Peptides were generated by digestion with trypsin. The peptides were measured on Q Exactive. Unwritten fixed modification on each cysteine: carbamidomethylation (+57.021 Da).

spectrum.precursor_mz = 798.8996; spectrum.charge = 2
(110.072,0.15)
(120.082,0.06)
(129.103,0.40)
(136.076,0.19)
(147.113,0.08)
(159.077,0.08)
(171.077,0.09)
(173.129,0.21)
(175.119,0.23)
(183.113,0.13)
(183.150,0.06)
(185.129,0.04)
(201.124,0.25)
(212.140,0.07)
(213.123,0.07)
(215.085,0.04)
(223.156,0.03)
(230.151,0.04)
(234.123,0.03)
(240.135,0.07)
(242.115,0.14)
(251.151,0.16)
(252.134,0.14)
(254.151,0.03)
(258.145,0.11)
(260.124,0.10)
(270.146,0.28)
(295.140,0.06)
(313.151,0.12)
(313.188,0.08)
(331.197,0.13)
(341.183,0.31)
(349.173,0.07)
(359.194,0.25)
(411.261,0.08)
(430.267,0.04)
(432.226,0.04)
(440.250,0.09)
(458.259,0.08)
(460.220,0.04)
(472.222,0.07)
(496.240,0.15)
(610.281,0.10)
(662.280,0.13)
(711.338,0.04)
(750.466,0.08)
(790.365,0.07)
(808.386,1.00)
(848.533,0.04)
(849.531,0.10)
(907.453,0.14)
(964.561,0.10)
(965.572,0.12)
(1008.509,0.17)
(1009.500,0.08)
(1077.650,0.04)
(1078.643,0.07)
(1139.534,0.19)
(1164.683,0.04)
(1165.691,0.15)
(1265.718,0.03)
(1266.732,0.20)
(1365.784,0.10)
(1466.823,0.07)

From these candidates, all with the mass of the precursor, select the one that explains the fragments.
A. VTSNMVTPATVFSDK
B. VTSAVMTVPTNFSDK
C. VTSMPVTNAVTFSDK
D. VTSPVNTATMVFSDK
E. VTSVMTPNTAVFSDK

Best fit: B

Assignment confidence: almost certain, 99%
Ions assigned:
120.082  imm. F
129.103  y1-H2O
147.113  y1
159.077  internal-SA
173.129  a2
183.113  b2-H2O
201.124  b2
240.135  internal-SAV-H2O
242.115  internal-TSA-H2O
258.145  internal-SAV
260.124  internal-TSA
270.146  b3-H2O
295.140  internal-PTN-H2O
313.151  internal-PTN
331.197  a4
341.183  b4-H2O
349.173  y3
359.194  b4
430.267  a5
440.250  b5-H2O
458.259  b5
460.220  internal-PTNF
496.240  y4
610.281  y5
662.280  internal-PTNFSD
711.338  y6
790.365  y7-H2O
808.386  y7
907.453  y8
1008.509  y9
1139.534  y10